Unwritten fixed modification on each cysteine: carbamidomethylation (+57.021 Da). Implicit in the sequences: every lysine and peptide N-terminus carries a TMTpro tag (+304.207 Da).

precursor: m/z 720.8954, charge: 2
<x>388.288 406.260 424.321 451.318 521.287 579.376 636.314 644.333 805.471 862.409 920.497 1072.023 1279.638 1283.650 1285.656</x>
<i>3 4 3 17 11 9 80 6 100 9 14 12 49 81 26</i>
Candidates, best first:
1. TDDPEQK, confident, 98%
Mods: only the fixed ones | Monoisotopic mass: 1439.7753 Da | Precursor mass error: +0.6 ppm | Backbone bonds with an ion: 5 of 6 | Measured neutral mass: 1439.776 Da | Order not fixed by the main ion series: P4-E5
Peak labels:
m/z 406.260: b1
m/z 451.318: y1
m/z 521.287: b2
m/z 579.376: y2
m/z 636.314: b3
m/z 805.471: y4
m/z 862.409: b5
m/z 920.497: y5

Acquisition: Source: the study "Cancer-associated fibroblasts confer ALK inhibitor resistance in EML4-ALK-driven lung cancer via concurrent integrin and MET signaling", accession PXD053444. Sampled organism(s): Homo sapiens. Recorded for this sample: run type: fraction series; extract: whole proteome (no phospho-enrichment); tmt channels: vehicle (DMSO) or ALK inhibitor (AL1), monoculture or coculture with fibroblasts, 4 replicates each; fraction: 05. Peptides were generated by digestion with trypsin. Note that the instrument was Q Exactive.